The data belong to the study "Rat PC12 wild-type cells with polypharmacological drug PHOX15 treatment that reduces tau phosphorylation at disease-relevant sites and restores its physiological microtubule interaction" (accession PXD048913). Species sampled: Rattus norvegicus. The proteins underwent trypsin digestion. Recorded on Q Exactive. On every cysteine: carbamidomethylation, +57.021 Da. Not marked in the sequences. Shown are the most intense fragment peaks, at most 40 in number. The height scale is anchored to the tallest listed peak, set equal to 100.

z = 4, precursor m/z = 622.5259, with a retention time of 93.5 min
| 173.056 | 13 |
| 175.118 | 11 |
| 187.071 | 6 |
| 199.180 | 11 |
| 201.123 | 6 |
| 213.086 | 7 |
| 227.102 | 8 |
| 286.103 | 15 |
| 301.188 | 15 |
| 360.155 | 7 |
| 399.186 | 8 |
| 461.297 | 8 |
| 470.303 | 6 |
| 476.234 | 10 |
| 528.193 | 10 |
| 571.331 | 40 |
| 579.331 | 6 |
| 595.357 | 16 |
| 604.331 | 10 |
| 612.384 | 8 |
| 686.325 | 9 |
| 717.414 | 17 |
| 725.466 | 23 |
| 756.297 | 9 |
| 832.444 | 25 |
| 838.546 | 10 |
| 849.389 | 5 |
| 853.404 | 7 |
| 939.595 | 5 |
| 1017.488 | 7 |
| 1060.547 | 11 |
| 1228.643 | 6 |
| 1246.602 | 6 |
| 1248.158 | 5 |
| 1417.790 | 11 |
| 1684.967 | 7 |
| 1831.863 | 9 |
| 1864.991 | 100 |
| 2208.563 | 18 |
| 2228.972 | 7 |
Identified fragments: 476.234 -> y4 | 604.331 -> y5 +K | 717.414 -> y6 +L | 832.444 -> y7 +D | 1060.547 -> y9 +DI | 1246.602 -> y11 +DA | 1831.863 -> y16 | 173.056 -> b2 +DG
Interpretation: DGSGDSHPDFPEDADIDLKDVDK, 0.90
Theoretical neutral mass: 2486.0721 Da
Precursor error: +1.0 ppm
Cleavages seen: 8 of 22
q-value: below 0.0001
Observed mass: 2486.074 Da